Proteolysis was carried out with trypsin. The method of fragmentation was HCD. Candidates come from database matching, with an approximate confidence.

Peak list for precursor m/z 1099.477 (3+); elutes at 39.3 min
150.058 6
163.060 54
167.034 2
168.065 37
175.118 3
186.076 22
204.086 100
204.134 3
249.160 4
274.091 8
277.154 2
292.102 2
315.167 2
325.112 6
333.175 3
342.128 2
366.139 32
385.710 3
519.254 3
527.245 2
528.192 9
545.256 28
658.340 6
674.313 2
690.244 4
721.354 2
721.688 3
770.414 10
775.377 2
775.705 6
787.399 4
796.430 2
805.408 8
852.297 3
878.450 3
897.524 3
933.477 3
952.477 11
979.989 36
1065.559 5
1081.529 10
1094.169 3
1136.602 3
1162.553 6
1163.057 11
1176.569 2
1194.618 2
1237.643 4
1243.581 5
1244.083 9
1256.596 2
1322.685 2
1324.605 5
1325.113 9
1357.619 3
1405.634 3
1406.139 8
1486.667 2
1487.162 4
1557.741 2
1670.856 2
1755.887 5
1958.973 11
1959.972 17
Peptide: YLGNATAIFFLPDEGK plus an N-glycan near 1541 Da; its composition is open - fairly confident
Labelled peaks:
y2 204.134
y3 333.175
y5 545.256
y6 658.340
y7 805.408
y8 952.477
y9 1065.559
y10 1136.602
y11 1237.643
b2 277.154
b5 519.254
y3-H2O 315.167
y5-H2O 527.245
b7-NH3 674.313
b8-NH3 787.399
b9-H2O 933.477
b10-NH3 1081.529
b11-NH3 1194.618
a2 249.160
ox HexNAc-2H2O 168.065
ox HexNAc-H2O 186.076
ox HexNAc 204.086
ox HexHexNAc 366.139
ox Hex2HexNAc 528.192
Y2³⁺ 721.354
Y3³⁺ 775.377
Y0²⁺ 878.450
Y1²⁺ 979.989
Y3²⁺ 1162.553
Y4²⁺ 1243.581
Y5²⁺ 1324.605
Y0 1755.887
Y1 1958.973
internal PDE 342.128
Y2³⁺ iso1 721.688
Y3²⁺ iso1 1163.057
Y4²⁺ iso1 1244.083
Y5²⁺ iso1 1325.113
Y1 iso1 1959.972